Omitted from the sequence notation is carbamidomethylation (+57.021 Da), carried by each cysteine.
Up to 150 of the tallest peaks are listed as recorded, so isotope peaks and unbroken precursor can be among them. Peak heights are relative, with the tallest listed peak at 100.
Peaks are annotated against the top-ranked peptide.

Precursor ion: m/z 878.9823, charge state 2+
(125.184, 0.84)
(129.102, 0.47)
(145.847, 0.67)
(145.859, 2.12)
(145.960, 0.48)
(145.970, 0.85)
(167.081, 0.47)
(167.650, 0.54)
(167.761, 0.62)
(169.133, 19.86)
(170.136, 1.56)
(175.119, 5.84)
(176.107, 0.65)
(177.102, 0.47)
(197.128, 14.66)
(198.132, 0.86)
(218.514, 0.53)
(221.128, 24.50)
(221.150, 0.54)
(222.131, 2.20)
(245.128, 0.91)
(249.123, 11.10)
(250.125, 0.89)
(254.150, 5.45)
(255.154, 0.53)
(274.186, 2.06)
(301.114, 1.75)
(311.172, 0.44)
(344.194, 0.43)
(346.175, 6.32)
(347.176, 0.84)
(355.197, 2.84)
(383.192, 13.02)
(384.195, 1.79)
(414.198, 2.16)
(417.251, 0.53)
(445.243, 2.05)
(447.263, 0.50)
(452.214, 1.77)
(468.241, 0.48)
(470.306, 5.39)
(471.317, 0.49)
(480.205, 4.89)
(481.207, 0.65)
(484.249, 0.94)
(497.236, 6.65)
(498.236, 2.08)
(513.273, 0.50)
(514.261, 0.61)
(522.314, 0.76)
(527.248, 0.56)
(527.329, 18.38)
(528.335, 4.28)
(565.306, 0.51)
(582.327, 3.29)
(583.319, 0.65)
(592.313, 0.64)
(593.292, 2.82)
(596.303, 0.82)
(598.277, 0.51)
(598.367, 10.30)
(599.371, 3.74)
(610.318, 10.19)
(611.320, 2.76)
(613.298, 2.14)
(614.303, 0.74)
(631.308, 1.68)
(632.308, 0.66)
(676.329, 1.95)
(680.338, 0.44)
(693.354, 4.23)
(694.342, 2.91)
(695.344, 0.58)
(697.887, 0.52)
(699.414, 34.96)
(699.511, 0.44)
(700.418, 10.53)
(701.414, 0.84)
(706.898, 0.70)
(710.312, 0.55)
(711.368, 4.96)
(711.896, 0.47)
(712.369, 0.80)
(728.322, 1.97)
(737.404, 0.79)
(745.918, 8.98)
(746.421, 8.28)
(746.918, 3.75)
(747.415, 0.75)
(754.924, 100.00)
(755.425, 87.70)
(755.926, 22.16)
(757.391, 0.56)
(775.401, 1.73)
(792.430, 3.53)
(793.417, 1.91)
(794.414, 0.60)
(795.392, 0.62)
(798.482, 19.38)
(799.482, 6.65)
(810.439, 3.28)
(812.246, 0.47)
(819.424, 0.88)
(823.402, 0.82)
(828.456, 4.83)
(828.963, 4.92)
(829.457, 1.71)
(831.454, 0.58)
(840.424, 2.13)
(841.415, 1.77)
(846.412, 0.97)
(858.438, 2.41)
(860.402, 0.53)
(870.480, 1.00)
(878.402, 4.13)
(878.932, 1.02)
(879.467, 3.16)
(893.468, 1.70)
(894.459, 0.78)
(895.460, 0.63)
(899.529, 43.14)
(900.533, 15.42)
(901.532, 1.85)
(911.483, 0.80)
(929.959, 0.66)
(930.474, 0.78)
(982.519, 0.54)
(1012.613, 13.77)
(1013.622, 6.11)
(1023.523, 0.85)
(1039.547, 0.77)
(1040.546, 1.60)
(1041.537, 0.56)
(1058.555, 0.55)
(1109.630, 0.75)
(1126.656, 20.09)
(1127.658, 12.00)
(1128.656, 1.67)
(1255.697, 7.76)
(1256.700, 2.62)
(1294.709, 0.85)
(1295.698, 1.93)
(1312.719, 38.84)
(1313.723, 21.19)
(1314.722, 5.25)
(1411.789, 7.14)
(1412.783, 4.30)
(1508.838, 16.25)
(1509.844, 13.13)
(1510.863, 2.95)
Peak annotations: internal PV-CO at 169.133 | internal PV-CO isotope at 170.136 | y1 at 175.119 | internal PV at 197.128 | internal PV isotope at 198.132 | a2 at 221.128 | a2 isotope at 222.131 | internal FP at 245.128 | b2 at 249.123 | b2 isotope at 250.125 | internal PVG at 254.150 | internal PVG isotope at 255.154 | y2 at 274.186 | internal GEN at 301.114 | internal FPV at 344.194 | b3 at 346.175 | b3 isotope at 347.176 | internal PVGE at 383.192 | internal PVGE isotope at 384.195 | internal GENL at 414.198 | a4 at 417.251 | b4 at 445.243 | y4 at 470.306 | internal PVGEN at 497.236 | internal PVGEN isotope at 498.236 | y5 at 527.329 | y5 isotope at 528.335 | y6 at 598.367 | y6 isotope at 599.371 | internal PVGENL at 610.318 | internal PVGENL isotope at 611.320 | b6-H2O at 613.298 | b6-H2O isotope at 614.303 | b6 at 631.308 | b6 isotope at 632.308 | y14-NH3^2+ at 697.887 | y7 at 699.414 | y7 isotope at 700.418 | b7-NH3 at 728.322 | y15-H2O^2+ at 745.918 | y15-H2O^2+ isotope at 746.421 | y15-H2O^2+ 2nd isotope at 746.918 | y15-H2O^2+ 3rd isotope at 747.415 | y15^2+ at 754.924 | y15^2+ isotope at 755.425 | y15^2+ 2nd isotope at 755.926 | y8 at 798.482 | y8 isotope at 799.482 | y16^2+ at 828.456 | y16^2+ isotope at 828.963 | y16^2+ 2nd isotope at 829.457 | b8-H2O at 840.424 | b8-NH3 at 841.415 | b8 at 858.438 | y9 at 899.529 | y9 isotope at 900.533 | y9 2nd isotope at 901.532 | y10 at 1012.613 | y10 isotope at 1013.622 | b10-H2O at 1040.546 | b10 at 1058.555 | y11-NH3 at 1109.630 | y11 at 1126.656 | y11 isotope at 1127.658 | y11 2nd isotope at 1128.656 | y12 at 1255.697 | y12 isotope at 1256.700 | y13-H2O at 1294.709 | y13-NH3 at 1295.698 | y13 at 1312.719 | y13 isotope at 1313.723 | y13 2nd isotope at 1314.722 | y14 at 1411.789 | y14 isotope at 1412.783 | y15 at 1508.838 | y15 isotope at 1509.844
Likeliest peptide: TFPVGENLTVTAGPVVR 0.99
Modifications: none
Chemical formula: C79H129N21O24
Theoretical neutral mass: 1755.9519 Da
Precursor error: -1.1 ppm
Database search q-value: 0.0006
Precursor neutral mass: 1755.950 Da
Stretches of unproven order: P14-V15

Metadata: Proteins extracted in 2% SDC with sonication, reduced, alkylated and digested twice with trypsin, desalted on C18 tips; label-free reverse-phase nanoLC (180 min gradient) on a Q Exactive Plus, positive mode, top-10 HCD. Experimental condition: organism: Synechococcus; treatment: uninfected. The digest was prepared with trypsin. Fragmentation was done with HCD.